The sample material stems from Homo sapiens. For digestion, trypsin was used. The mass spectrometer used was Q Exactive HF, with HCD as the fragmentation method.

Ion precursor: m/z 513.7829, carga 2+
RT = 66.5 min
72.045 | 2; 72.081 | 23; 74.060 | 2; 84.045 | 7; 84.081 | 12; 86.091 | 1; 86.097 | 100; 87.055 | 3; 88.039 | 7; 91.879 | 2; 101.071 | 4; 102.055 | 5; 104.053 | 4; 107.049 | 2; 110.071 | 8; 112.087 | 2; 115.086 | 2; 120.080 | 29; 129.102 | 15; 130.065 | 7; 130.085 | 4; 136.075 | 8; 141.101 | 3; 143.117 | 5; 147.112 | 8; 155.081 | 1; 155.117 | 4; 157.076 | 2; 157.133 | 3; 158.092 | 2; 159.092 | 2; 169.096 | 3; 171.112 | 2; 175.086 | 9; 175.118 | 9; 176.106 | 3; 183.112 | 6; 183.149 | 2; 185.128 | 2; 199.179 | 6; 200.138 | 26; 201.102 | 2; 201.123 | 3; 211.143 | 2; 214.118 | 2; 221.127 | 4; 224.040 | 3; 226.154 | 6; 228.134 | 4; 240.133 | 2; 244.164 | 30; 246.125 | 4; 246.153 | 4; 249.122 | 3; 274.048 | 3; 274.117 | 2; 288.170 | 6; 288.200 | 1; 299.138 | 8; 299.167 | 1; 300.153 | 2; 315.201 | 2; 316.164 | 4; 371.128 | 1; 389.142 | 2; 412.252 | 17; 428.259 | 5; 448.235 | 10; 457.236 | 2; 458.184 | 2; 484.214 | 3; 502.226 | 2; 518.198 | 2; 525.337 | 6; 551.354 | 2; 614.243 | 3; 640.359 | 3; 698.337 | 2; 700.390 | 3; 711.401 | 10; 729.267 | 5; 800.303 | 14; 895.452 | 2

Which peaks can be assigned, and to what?
y1 +K 147.11
y2 +P 244.16
y3 +A 315.20
y4 +P 412.25
y5 +I 525.34
y6 +D 640.36
y7 +A 711.40
y8++ +W[Oxidation] 457.24
b2 +IW[Oxidation] 316.16
b4 +AD 502.23
y1-H2O 129.10
y1-NH3 130.09
y2-H2O 226.15
y8-H2O 895.45
y8-H2O++ 448.24
b4-H2O 484.21
a2 288.17
internal ADI 300.15
internal W[Oxidation]AD 389.14
immonium K-NH3 84.08
immonium L/I 86.10
immonium D 88.04
immonium W 159.09

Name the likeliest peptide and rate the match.
  IW[Oxidation]ADIPAPK [fairly confident]

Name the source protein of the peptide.
Alpha-aminoadipic semialdehyde dehydrogenase (ALDH7A1, P49419), residues 101 to 109.

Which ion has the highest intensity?
The peak at m/z 86.097 is the ion immonium L/I, which here means the immonium ion of leucine or isoleucine.

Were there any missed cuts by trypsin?
None present.

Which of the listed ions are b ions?
b2 and b4.